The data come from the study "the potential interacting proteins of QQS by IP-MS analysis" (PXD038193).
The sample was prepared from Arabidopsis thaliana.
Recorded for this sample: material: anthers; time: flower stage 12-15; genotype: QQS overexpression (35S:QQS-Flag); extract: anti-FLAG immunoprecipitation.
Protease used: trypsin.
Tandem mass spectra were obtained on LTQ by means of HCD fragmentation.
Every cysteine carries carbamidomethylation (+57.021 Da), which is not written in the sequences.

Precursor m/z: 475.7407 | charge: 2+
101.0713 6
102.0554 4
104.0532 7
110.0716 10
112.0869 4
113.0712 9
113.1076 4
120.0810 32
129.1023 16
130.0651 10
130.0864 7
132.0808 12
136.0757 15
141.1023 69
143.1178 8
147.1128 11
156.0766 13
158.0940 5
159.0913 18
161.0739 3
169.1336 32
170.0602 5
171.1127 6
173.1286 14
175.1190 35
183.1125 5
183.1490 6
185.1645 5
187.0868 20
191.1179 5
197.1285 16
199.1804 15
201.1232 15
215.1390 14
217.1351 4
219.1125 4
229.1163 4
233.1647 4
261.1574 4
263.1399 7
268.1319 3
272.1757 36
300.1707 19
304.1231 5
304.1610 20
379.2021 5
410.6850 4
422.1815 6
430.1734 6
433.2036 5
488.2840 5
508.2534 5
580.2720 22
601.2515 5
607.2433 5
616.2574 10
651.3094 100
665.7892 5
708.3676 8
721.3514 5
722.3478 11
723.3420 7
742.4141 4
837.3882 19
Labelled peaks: {"102.0554": "immonium E", "112.0869": "immonium R-NH3", "120.0810": "immonium F", "158.0940": "y1-NH3", "159.0913": "immonium W", "175.1190": "y1", "272.1757": "a2", "300.1707": "b2", "304.1610": "y2", "410.6850": "y6-NH3^2+", "433.2036": "y3", "580.2720": "y4", "651.3094": "y5", "837.3882": "y6"}
Interpretation: LWAFEER (99%)
PTMs: none
Molecular formula: C45H63N11O12
Calculated mass: 949.4658 Da
Error: +1.1 ppm
Intensity explained: 40%
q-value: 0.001